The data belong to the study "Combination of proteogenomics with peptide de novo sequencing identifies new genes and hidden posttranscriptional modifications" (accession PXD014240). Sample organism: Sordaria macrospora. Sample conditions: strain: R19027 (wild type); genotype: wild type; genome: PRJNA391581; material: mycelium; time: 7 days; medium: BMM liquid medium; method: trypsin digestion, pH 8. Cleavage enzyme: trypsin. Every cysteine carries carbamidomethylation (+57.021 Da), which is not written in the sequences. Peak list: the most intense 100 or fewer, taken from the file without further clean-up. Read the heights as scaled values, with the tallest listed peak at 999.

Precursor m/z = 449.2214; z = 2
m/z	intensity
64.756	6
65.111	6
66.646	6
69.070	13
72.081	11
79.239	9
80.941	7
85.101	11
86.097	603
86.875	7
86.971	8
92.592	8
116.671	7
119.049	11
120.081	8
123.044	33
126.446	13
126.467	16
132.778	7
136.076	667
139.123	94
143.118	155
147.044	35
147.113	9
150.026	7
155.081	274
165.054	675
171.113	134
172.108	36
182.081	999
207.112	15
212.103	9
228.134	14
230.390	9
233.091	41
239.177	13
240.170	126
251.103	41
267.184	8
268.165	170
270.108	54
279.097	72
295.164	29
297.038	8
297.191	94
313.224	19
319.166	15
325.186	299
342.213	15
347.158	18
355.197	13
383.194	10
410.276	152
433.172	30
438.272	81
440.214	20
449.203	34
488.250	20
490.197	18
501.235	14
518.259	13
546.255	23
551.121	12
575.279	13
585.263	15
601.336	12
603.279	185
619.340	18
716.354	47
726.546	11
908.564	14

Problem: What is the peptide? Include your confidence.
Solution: YDPGIGIY
Confidence: 98%

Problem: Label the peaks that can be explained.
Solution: y1 at 182.081, y2 at 295.164, y6 at 619.340, b2 at 279.097, b4 at 433.172, b5 at 546.255, b6 at 603.279, b7 at 716.354, b6-H2O at 585.263, a2 at 251.103, a5 at 518.259, a6 at 575.279, precursor-H2O²⁺ at 440.214, internal GI-CO at 143.118, internal PG at 155.081, internal GI at 171.113, internal GIG at 228.134, internal PGI at 268.165, internal DPG at 270.108, internal PGIG at 325.186, internal DPGI at 383.194, internal PGIGI at 438.272, imm(L/I) at 86.097, imm(Y) at 136.076

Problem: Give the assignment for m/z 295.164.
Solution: Ion: y2. m/z: 295.164. Corresponds to the last 2 residues (IY), charge 1+.

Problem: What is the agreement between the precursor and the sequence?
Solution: Taking 449.2213 as the calculated m/z, the error equals +0.3 ppm.

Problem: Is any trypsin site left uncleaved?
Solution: No site was missed.